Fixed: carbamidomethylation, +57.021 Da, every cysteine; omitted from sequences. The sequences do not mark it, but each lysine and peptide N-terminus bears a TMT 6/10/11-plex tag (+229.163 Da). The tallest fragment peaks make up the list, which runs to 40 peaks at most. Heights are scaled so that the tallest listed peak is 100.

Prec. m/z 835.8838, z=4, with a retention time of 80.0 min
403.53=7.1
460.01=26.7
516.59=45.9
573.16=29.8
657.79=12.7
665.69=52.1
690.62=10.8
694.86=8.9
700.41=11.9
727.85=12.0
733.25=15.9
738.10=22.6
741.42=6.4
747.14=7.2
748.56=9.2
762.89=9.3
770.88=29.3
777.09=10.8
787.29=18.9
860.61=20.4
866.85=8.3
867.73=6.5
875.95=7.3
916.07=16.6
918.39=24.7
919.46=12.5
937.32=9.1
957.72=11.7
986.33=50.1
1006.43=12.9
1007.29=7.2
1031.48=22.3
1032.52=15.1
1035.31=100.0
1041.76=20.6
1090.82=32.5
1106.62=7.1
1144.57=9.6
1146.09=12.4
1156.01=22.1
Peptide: VQSGM(ox)GLILQGYES(ph)GS(ph)EEEGEIHEK - probable
PTMs: oxidation on M5, phosphorylation on S14 and phosphorylation on S16
Molecular formula: C130[13C]8H222N32[15N]2O55P2S
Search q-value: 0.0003
From protein: Serine/threonine-protein kinase PRP4 homolog (PRP4K, Q13523)
Protein positions: 129-153
Neutral mass: 3339.506 Da
Residues whose order the peaks leave open: V1-G6, G15-K25
Ion assignments: y11(2+) (777.09) | y12(2+) (860.61) | y14(2+) (1006.43) | y15(2+) (1035.31) | y15(3+) (690.62) | y16(3+) (733.25) | y17(3+) (770.88) | b6(2+) (403.53) | b7 (918.39) | b8 (1031.48) | b9 (1144.57) | b12(2+) (747.14) | y13-H3PO4(2+) (875.95) | y13-H2O(2+) (916.07) | y15-H3PO4(2+) (986.33) | y17-H3PO4(2+) (1106.62) | b8(2+) or a3 (516.59) | b12-H2O(2+) or y17-H3PO4(3+) (738.10) | b5 or y10(2+) (748.56) | y14-H3PO4(2+) or b16-H3PO4(2+) (957.72) | b7 13C (919.46) | b8 13C (1032.52)

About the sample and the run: The specimen is from Homo sapiens. The study examines how short (3 h) amino acid withdrawal remodels the phosphoproteome of cytosolic and nuclear fractions of HEK293T cells. Fractionated samples from fed and starved cells were combined by TMT labelling, enriched for phosphopeptides and split into high-pH fractions. Recorded for this sample: strain: HEK293T; material: cells; extract: phosphopeptide enrichment (Fe-NTA); fraction: 5. Cleaved with trypsin. Note that the data were acquired on Orbitrap Fusion Lumos with CID fragmentation. Expect fragment mass errors of up to 0.5 m/z.